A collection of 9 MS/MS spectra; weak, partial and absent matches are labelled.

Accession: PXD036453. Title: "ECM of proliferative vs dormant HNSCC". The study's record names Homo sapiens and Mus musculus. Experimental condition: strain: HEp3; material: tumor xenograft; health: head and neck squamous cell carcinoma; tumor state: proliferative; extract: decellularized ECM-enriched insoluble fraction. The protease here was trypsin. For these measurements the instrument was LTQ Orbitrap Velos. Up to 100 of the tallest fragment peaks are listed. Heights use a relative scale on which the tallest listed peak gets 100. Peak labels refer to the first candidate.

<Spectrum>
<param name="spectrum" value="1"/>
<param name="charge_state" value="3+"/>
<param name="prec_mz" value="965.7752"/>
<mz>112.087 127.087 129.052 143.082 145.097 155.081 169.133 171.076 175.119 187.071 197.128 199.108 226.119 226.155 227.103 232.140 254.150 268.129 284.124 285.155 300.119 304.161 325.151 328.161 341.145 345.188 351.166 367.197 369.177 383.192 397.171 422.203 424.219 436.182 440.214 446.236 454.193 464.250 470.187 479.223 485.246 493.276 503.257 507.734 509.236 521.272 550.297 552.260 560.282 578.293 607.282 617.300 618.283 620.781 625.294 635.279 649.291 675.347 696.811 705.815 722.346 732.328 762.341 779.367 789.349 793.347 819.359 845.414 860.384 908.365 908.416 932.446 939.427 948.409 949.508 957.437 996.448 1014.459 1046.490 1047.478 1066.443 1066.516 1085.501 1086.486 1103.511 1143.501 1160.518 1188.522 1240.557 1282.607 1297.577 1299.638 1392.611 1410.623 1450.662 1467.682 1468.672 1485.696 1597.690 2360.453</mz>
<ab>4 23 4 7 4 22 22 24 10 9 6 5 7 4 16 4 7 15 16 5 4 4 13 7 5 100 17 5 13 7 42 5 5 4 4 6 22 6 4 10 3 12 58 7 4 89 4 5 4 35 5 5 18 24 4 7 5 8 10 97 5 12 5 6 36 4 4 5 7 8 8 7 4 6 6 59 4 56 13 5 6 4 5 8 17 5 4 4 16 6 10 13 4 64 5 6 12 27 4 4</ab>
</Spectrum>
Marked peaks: y1 = 175.12 | y2 = 232.14 | y3 = 345.19 | y4 = 446.24 | y5 = 503.26 | y6 = 618.28 | y7 = 732.33 | y8 = 789.35 | y9 = 860.38 | y10 = 957.44 | y10^2 = 479.22 | y11 = 1014.46 | y11^2 = 507.73 | y12 = 1143.50 | y13 = 1240.56 | y13^2 = 620.78 | y14 = 1297.58 | y14^2 = 649.29 | y15 = 1410.62 | y15^2 = 705.82 | b2 = 155.08 | b3 = 268.13 | b4 = 325.15 | b5 = 422.20 | b6 = 521.27 | b7 = 578.29 | b8 = 675.35 | b10 = 845.41 | b11 = 932.45 | b12 = 1046.49 | b13 = 1103.51 | b15 = 1299.64 | b17 = 1485.70 | y3-17 = 328.16 | y5-18 = 485.25 | y10-18 = 939.43 | y11-18 = 996.45 | y15-18 = 1392.61 | y15-18^2 = 696.81 | b7-18 = 560.28 | b13-18 = 1085.50 | b13-17 = 1086.49 | b15-17 = 1282.61 | b17-18 = 1467.68 | b17-17 = 1468.67 | a2 = 127.09 | a6 = 493.28 | a7 = 550.30 | internal P[Oxidation]G-28 = 143.08 | internal PV-28 = 169.13 | internal P[Oxidation]G = 171.08 | internal GE = 187.07 | internal PV = 197.13 | internal PE-28 = 199.11 | internal GPA = 226.12 | internal PE = 227.10 | internal GPV = 254.15 | internal GPE = 284.12 | internal GEP[Oxidation] = 300.12 | internal GPEG = 341.15 | internal P[Oxidation]GPV = 367.20 | internal PVGE = 383.19 | internal EP[Oxidation]GP = 397.17 | internal P[Oxidation]GPVG = 424.22 | internal P[Oxidation]GPEG = 454.19 | internal PP[Oxidation]GPV = 464.25 | internal PEGPAG = 509.24 | imm. R-17 = 112.09
Match: GPP[Oxidation]GPVGPP[Oxidation]GSNGPVGEP[Oxidation]GPEGPAGNDGTP[Oxidation]GR
Assignment confidence: moderate, 70%
Runners-up: GP[Oxidation]PGPVGPP[Oxidation]GSNGPVGEP[Oxidation]GPEGPAGNDGTP[Oxidation]GR, very weak, 5%
Measured neutral mass: 2894.304 Da

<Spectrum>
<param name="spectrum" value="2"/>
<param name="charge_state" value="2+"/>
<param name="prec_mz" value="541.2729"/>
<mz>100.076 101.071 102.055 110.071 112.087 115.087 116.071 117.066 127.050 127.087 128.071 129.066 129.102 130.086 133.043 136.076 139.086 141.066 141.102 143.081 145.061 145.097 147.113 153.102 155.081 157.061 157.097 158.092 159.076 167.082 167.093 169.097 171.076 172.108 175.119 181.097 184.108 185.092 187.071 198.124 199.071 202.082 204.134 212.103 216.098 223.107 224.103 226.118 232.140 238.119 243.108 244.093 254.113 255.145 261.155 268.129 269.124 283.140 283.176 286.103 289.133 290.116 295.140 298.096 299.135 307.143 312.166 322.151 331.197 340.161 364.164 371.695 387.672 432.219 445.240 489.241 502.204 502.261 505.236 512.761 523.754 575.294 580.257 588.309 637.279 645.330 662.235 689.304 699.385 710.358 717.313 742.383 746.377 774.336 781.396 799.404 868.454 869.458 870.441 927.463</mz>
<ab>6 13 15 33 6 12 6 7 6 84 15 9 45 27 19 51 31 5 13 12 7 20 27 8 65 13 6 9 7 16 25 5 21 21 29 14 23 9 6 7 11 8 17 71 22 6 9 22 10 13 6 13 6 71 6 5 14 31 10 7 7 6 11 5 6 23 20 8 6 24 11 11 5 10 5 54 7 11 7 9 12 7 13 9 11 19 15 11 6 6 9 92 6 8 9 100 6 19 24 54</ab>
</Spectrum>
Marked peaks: y1 = 175.12 | y4 = 432.22 | y5 = 489.24 | y6 = 588.31 | y7 = 645.33 | y8 = 742.38 | y8^2 = 371.70 | y9 = 799.40 | y10 = 870.44 | y11 = 927.46 | y12^2 = 512.76 | b2 = 155.08 | b3 = 212.10 | b4 = 283.14 | b5 = 340.16 | y1-17 = 158.09 | y9-18 = 781.40 | b5-18 = 322.15 | b8-18 = 575.29 | a2 = 127.09 | a3 = 184.11 | a4 = 255.15 | a5 = 312.17 | internal GA-28 = 101.07 | internal GA = 129.07 | internal GV-28 = 129.10 | internal GP[Oxidation]-28 = 143.08 | internal GV = 157.10 | internal GP[Oxidation] = 171.08 | internal PGA = 226.12 | imm. R-17 = 112.09
Match: GPGAGPGVGGP[Oxidation]SR
Assignment confidence: moderate, 70%
Measured neutral mass: 1080.531 Da

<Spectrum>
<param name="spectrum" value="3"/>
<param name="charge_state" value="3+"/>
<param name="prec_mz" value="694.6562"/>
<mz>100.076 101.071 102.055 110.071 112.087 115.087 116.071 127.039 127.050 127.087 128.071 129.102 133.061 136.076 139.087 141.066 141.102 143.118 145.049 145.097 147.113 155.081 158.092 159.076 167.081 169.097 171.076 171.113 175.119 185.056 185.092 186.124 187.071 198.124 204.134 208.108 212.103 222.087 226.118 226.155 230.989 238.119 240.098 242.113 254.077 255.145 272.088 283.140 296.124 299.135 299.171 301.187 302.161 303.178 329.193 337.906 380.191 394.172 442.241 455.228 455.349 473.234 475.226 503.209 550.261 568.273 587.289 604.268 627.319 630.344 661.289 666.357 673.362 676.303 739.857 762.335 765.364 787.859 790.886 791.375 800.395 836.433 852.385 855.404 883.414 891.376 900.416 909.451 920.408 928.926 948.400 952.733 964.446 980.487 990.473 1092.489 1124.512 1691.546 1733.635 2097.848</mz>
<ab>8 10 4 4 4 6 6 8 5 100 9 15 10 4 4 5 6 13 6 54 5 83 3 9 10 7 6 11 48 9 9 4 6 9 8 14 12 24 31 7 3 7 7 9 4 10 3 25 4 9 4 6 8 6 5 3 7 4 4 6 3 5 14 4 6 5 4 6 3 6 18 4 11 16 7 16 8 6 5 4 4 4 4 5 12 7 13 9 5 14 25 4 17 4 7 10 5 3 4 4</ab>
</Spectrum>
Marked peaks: no ion series assigned
Match: no reliable match
Measured neutral mass: 2080.947 Da

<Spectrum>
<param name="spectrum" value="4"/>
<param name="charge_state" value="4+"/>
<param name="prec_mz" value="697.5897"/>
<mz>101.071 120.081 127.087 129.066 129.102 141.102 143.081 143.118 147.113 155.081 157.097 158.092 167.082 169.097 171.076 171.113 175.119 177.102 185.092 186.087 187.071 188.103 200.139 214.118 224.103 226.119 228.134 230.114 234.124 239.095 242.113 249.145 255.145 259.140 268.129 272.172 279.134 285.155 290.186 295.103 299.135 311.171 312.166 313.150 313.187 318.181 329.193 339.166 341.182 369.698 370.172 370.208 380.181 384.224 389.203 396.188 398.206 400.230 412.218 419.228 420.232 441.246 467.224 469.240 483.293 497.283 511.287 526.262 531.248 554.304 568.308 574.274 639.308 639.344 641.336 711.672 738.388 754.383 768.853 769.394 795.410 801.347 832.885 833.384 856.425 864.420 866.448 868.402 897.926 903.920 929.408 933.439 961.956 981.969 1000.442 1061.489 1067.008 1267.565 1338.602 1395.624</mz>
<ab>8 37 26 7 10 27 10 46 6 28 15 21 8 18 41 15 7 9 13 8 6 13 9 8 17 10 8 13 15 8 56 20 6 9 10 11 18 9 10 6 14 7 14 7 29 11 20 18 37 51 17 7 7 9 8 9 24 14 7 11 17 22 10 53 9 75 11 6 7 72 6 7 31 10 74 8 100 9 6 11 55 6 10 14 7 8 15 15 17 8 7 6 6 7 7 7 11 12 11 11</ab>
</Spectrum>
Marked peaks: no ion series assigned
Match: unidentified
Measured neutral mass: 2786.330 Da

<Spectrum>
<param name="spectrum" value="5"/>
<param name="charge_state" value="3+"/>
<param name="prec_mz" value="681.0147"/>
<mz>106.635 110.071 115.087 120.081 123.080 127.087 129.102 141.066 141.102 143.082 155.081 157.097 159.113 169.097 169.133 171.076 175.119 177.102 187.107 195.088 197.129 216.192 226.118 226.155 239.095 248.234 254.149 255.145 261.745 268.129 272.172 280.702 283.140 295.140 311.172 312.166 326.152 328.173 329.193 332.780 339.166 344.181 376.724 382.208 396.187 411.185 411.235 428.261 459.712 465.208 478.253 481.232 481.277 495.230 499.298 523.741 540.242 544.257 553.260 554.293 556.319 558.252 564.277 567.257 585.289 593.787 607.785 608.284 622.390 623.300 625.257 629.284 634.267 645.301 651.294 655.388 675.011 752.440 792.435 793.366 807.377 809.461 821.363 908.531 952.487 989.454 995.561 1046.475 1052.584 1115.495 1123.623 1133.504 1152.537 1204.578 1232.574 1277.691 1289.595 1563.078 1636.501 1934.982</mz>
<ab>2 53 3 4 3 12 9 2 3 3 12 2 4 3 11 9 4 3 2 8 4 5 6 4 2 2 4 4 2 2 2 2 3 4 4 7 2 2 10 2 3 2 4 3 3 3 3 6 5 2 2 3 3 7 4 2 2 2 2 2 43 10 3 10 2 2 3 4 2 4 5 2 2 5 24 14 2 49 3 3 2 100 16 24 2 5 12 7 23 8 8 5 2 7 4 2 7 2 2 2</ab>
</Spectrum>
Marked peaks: y1 = 175.12 | y2 = 272.17 | y3 = 329.19 | y4 = 428.26 | y5 = 499.30 | y6 = 556.32 | y7 = 655.39 | y8 = 752.44 | y8^2 = 376.72 | y9 = 809.46 | y10 = 908.53 | y11 = 995.56 | y12 = 1052.58 | y13 = 1123.62 | y15 = 1277.69 | y21^2 = 952.49 | b2 = 195.09 | b6 = 651.29 | b6^2 = 326.15 | b8 = 821.36 | b8^2 = 411.19 | b9^2 = 459.71 | b10 = 989.45 | b10^2 = 495.23 | b11 = 1046.48 | b11^2 = 523.74 | b12 = 1133.50 | b12^2 = 567.26 | b13 = 1232.57 | b14 = 1289.60 | b14^2 = 645.30 | y2-17 = 255.15 | y3-17 = 312.17 | y4-17 = 411.24 | y9-17 = 792.44 | b6-17 = 634.27 | b12-18 = 1115.50 | b12-18^2 = 558.25 | b13-18^2 = 607.79 | b13-17^2 = 608.28 | a6 = 623.30 | a8 = 793.37 | a13 = 1204.58 | precursor-18^3 = 675.01 | internal GP-28 = 127.09 | internal VG-28 = 129.10 | internal PA-28 = 141.10 | internal P[Oxidation]G-28 = 143.08 | internal GP = 155.08 | internal VG = 157.10 | internal SV-28 = 159.11 | internal PA = 169.10 | internal PV-28 = 169.13 | internal P[Oxidation]G = 171.08 | internal SV = 187.11 | internal PV = 197.13 | internal GPA = 226.12 | internal VGP = 254.15 | internal P[Oxidation]GP = 268.13 | internal GPAG = 283.14 | internal GPVG = 311.17 | internal GNR = 328.17 | internal P[Oxidation]GPA = 339.17 | internal P[Oxidation]GPAG = 396.19 | internal PVGAVG = 481.28 | imm. H = 110.07
Match: HGNRGEP[Oxidation]GPAGSVGPVGAVGPR
Assignment confidence: strong, 90%
Modified residues: oxidation on P7; Monoisotopic mass: 2040.0249 Da; From protein: Collagen alpha-2(I) chain (Col1a2, Q01149); Measured neutral mass: 2040.022 Da

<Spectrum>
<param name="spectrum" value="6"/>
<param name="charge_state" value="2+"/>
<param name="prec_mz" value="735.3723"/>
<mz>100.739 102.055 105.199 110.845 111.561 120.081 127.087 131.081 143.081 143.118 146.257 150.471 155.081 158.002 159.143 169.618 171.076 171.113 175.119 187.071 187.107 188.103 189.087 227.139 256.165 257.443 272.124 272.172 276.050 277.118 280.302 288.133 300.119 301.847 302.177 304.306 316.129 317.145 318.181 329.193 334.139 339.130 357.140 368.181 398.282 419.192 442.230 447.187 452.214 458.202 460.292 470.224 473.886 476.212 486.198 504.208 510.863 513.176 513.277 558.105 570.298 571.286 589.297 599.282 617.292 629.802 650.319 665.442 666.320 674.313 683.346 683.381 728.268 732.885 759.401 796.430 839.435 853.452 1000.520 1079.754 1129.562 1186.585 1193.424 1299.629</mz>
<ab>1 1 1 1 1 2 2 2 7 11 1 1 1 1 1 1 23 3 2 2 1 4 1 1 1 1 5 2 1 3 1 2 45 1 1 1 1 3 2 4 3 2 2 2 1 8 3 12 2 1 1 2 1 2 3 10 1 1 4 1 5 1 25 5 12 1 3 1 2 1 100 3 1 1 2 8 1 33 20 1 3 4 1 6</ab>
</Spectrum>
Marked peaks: y1 = 175.12 | y2 = 272.17 | y3 = 329.19 | y5 = 513.28 | y6 = 570.30 | y7 = 683.35 | y8 = 796.43 | y9 = 853.45 | y10 = 1000.52 | y11 = 1129.56 | y12 = 1186.59 | y13 = 1299.63 | y13^2 = 650.32 | b2 = 171.11 | b5 = 470.22 | b6 = 617.29 | b7 = 674.31 | y7-17 = 666.32 | b5-18 = 452.21 | b6-18 = 599.28 | a2 = 143.12 | a3 = 256.17 | a5 = 442.23 | a6 = 589.30 | internal GP-28 = 127.09 | internal P[Oxidation]G-28 = 143.08 | internal GP = 155.08 | internal P[Oxidation]G = 171.08 | internal GE = 187.07 | internal LP[Oxidation] = 227.14 | internal EF = 277.12 | internal P[Oxidation]GE = 300.12 | internal GEF-18 = 316.13 | internal FGL = 318.18 | internal GEF = 334.14 | internal P[Oxidation]GEF = 447.19 | internal P[Oxidation]GEFG = 504.21 | imm. E = 102.06 | imm. F = 120.08
Match: GLP[Oxidation]GEFGLP[Oxidation]GP[Oxidation]AGPR
Assignment confidence: moderate, 75%
Measured neutral mass: 1468.730 Da

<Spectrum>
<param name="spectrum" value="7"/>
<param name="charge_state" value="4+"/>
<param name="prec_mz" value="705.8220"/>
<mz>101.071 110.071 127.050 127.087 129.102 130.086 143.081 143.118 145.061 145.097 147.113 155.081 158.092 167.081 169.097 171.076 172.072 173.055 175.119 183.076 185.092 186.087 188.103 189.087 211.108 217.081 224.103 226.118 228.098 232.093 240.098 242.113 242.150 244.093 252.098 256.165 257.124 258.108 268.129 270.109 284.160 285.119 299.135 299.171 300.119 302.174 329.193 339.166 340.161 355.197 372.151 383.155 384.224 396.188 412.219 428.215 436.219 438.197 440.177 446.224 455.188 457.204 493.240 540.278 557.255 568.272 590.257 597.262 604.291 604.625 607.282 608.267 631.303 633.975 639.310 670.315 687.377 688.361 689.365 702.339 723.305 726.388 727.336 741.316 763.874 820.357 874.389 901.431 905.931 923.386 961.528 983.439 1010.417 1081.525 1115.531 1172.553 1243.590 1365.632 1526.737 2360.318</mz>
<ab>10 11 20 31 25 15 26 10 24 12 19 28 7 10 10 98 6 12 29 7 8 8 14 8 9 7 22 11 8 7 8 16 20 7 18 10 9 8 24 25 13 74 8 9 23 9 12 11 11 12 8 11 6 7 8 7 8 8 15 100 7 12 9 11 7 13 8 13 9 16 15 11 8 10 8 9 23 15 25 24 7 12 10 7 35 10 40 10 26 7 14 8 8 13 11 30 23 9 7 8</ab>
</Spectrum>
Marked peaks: y1 = 147.11 | y4 = 446.22 | y6 = 631.30 | y7 = 702.34 | y9 = 874.39 | y11 = 1115.53 | y12 = 1172.55 | y13 = 1243.59 | y16 = 1526.74 | y16^2 = 763.87 | y19^2 = 905.93 | y19^3 = 604.29 | b2 = 173.06 | b3 = 270.11 | b4 = 383.16 | b5 = 440.18 | b7 = 608.27 | b11 = 923.39 | b12 = 1010.42 | y1-18 = 129.10 | y1-17 = 130.09 | y4-18 = 428.22 | y5-17 = 557.26 | b3-18 = 252.10 | b7-18 = 590.26 | a2 = 145.06 | a3 = 242.11 | internal GPA = 226.12 | internal SGS = 232.09 | internal GSP[Oxidation]-18 = 240.10 | internal GIA = 242.15 | internal GDA = 244.09 | internal AGQ = 257.12 | internal GSP[Oxidation] = 258.11 | internal GPP[Oxidation] = 268.13 | internal P[Oxidation]GI = 284.16 | internal P[Oxidation]GN = 285.12 | internal GQP[Oxidation] = 299.14 | internal GP[Oxidation]K = 299.17 | internal P[Oxidation]GE = 300.12 | internal P[Oxidation]GPA = 339.17 | internal PAGN = 340.16 | internal P[Oxidation]GIA = 355.20 | internal SP[Oxidation]GN = 372.15 | internal P[Oxidation]GPAG = 396.19 | internal P[Oxidation]GIAG = 412.22 | internal PP[Oxidation]GPA = 436.22 | internal P[Oxidation]GNP[Oxidation]G = 455.19 | internal PP[Oxidation]GPAG = 493.24 | internal P[Oxidation]GNP[Oxidation]GI = 568.27 | imm. Q = 101.07 | y19^3 13C = 604.63
Match: DGPP[Oxidation]GPAGNSGSP[Oxidation]GNP[Oxidation]GIAGP[Oxidation]KGDAGQP[Oxidation]GEK
Assignment confidence: moderate, 75%
Measured neutral mass: 2819.259 Da

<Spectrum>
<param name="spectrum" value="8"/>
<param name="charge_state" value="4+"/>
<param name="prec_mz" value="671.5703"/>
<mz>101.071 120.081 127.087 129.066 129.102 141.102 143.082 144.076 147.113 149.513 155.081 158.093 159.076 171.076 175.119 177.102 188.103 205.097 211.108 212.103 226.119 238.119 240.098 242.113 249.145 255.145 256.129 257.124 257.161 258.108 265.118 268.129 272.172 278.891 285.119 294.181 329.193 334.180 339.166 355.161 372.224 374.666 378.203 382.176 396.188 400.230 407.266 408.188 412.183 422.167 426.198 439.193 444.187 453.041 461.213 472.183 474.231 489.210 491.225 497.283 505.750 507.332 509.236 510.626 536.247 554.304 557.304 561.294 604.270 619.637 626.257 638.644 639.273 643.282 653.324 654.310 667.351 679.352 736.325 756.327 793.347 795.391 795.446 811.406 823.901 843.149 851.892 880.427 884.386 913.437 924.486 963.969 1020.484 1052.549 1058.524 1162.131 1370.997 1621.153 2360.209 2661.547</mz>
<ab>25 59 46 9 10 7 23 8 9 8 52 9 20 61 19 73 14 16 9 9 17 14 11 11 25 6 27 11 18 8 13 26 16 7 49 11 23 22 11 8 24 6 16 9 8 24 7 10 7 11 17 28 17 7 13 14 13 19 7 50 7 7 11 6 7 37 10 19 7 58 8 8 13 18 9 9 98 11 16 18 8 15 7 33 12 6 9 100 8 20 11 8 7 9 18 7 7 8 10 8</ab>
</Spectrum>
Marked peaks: y1 = 175.12 | y2 = 272.17 | y3 = 329.19 | y4 = 400.23 | y5 = 497.28 | y5^2 = 249.15 | y6 = 554.30 | y7 = 667.35 | y7^2 = 334.18 | y9 = 811.41 | y10 = 924.49 | y12 = 1052.55 | b2 = 205.10 | b5 = 489.21 | b7 = 643.28 | y1-17 = 158.09 | y2-17 = 255.15 | b5-17 = 472.18 | b7-17 = 626.26 | a2 = 177.10 | a5 = 461.21 | internal GPA = 226.12 | internal P[Oxidation]GS-18 = 240.10 | internal P[Oxidation]GA = 242.11 | internal QGA = 257.12 | internal P[Oxidation]GS = 258.11 | internal GPP[Oxidation] = 268.13 | internal P[Oxidation]GN = 285.12 | internal P[Oxidation]GPA = 339.17 | internal PP[Oxidation]GS = 355.16 | internal P[Oxidation]GPAG = 396.19 | internal P[Oxidation]GNPG = 439.19 | internal PGPP[Oxidation]GS = 509.24 | internal P[Oxidation]GNPGP = 536.25 | imm. Q = 101.07 | imm. F = 120.08
Match: GFP[Oxidation]GNPGPP[Oxidation]GSP[Oxidation]GAAGHQGAIGSP[Oxidation]GPAGPR
Assignment confidence: very weak, 25%
Measured neutral mass: 2682.252 Da

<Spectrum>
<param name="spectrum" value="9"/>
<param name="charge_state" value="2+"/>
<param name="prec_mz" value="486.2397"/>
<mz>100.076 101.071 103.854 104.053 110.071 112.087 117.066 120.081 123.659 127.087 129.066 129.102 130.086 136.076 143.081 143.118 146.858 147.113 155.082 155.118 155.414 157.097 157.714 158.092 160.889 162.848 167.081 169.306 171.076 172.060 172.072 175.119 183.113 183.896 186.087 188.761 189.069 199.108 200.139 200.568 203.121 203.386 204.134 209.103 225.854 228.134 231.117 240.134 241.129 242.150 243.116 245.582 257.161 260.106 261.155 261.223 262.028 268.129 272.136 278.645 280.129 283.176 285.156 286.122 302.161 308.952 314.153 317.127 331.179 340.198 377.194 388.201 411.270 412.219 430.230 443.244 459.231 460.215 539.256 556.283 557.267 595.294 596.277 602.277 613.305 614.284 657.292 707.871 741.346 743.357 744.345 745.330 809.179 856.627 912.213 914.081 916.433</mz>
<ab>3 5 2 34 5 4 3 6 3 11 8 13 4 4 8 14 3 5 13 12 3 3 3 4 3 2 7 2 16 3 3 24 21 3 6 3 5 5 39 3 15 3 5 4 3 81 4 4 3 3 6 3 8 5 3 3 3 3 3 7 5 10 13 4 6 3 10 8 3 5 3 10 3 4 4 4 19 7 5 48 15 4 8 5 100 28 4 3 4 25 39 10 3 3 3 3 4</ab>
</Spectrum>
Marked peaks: y1 = 175.12 | y4 = 459.23 | y5 = 556.28 | y5^2 = 278.65 | y6 = 613.31 | y7 = 744.35 | b2 = 129.07 | b3 = 228.13 | y1-17 = 158.09 | y2-17 = 272.14 | y5-17 = 539.26 | y6-17 = 596.28 | a2 = 101.07 | a3 = 200.14 | internal GP-28 = 127.09 | internal GV-28 = 129.10 | internal P[Oxidation]G-28 = 143.08 | internal GP = 155.08 | internal GV = 157.10 | internal P[Oxidation]G = 171.08 | internal GN = 172.07 | internal MG = 189.07 | internal VM-28 = 203.12 | internal VM = 231.12 | internal GPP[Oxidation] = 268.13 | internal MGP = 286.12 | imm. M = 104.05 | imm. R-17 = 112.09
Match: AGVMGPP[Oxidation]GNR
Assignment confidence: moderate, 70%
Measured neutral mass: 970.465 Da